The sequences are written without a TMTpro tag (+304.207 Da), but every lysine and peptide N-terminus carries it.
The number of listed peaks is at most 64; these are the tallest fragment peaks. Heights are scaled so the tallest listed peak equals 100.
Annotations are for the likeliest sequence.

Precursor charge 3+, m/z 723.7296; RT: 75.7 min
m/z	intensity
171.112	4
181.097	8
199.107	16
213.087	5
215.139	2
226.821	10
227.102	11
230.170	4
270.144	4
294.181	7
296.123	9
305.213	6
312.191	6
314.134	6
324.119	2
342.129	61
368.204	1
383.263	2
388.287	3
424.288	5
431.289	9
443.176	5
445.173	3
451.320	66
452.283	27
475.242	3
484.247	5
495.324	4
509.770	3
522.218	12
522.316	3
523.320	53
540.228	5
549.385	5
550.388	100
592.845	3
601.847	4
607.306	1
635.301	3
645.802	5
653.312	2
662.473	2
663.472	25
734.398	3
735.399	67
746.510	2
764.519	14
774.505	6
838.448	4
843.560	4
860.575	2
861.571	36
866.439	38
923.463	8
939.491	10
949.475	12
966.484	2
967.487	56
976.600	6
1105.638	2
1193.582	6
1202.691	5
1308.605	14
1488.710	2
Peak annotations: 451.320 = y1 | 550.388 = y2 | 663.472 = y3 | 764.519 = y4 | 861.571 = y5 | 431.289 = y5^2+ | 976.600 = y6 | 1105.638 = y7 | 1202.691 = y8 | 601.847 = y8^2+ | 452.283 = b1 | 523.320 = b2 | 735.399 = b4 | 866.439 = b5 | 967.487 = b6 | 1193.582 = b8 | 1308.605 = b9 | 746.510 = y4-18 | 843.560 = y5-18 | 592.845 = y8-18^2+ | 949.475 = b6-18 | 1488.710 = b11-18 | 424.288 = a1 | 495.324 = a2 | 838.448 = a5 | 939.491 = a6 | 171.112 = int. TP-28 | 181.097 = int. TP-18 | 199.107 = int. TP | 213.087 = int. PD | 215.139 = int. TI | 227.102 = int. PE | 294.181 = int. PTI-18 | 296.123 = int. DPT-18 | 312.191 = int. PTI | 314.134 = int. DPT | 324.119 = int. PED-18 | 342.129 = int. PED | 443.176 = int. TPED | 445.173 = int. PDMT | 540.228 = int. PEDPT | 653.312 = int. PEDPTI | 305.213 = tag ion
Peptide call: FAPDMTPEDPTIVK
Reliability: very strong, 99%
Theoretical neutral mass: 2168.1684 Da; Matched intensity: 89%; Bonds covered: 12 of 13; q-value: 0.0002; Source protein: Glutathione peroxidase (btuE, Q6MQX6); Location: 161-174; Organism: Bdellovibrio bacteriovorus; Precursor neutral mass: 2168.167 Da

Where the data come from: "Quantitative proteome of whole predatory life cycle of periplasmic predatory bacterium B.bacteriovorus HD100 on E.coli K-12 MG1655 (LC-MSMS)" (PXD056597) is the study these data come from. Sample from Bdellovibrio bacteriovorus HD100. The sample: strain: HD100 and K-12 MG1655; material: cell pellet; genotype: wild type; medium: Ca/HEPES buffer. Enzyme: trypsin. Which instrument? Orbitrap Fusion Lumos.